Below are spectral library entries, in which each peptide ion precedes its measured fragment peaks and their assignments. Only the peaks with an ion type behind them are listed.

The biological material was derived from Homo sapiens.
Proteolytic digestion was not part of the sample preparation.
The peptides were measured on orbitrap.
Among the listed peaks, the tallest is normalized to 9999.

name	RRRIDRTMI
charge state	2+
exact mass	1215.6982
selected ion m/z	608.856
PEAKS
112.087,486 R-NH3 immonium
296.184,302 b2-NH3+
313.210,342 b2+
520.291,2872 y4+
521.799,732 y8-H2O++
635.319,399 y5+
680.395,1691 b5-NH3+
697.422,1758 b5+
748.403,395 y6+
836.497,597 b6-NH3+
853.522,948 b6+
886.493,295 y7-H2O+
887.485,319 y7-NH3+
904.503,468 y7+
1043.584,3842 y8-NH3+
1068.585,3598 b8-NH3+
1216.706,9999 parent+
$$$$
Estimated confidence: near certain